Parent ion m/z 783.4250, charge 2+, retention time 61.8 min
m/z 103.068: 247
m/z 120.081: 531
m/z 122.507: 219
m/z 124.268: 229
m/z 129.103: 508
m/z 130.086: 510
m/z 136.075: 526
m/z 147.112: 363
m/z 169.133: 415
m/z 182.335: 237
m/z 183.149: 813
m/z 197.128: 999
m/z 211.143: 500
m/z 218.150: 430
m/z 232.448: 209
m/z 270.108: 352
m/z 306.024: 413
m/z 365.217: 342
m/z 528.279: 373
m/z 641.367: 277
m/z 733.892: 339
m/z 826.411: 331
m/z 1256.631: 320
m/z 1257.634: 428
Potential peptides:
- VPLC[Carbamidomethyl]QVEVLYFAK - 0.99
Modified residues: carbamidomethylation on C4
Theoretical neutral mass: 1564.8323 Da
Precursor mass error: +2.0 ppm
Share of listed intensity explained: 81%
Protein match: Molybdopterin synthase sulfur carrier subunit (MOCS2, O96033)
Residues: 2-14
Neutral mass: 1564.835 Da
Order not fixed by the main ion series: C4-E7
Assignments:
120.081: immonium F
129.103: y1-H2O
130.086: y1-NH3
136.075: immonium Y
147.112: y1
169.133: a2
183.149: internal-PL-CO
197.128: b2
211.143: internal-PL
218.150: y2
365.217: y3
528.279: y4
641.367: y5
733.892: y12++
826.411: b7
1256.631: y10
1257.634: y10 isotope

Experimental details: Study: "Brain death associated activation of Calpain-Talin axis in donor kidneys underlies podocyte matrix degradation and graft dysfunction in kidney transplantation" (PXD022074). Sampled organism(s): Homo sapiens. Conditions of this sample: run type: fraction series; material: kidney cortex biopsy, pooled; fraction: gel slice 24. The digestion used trypsin. Measured on Q Exactive HF.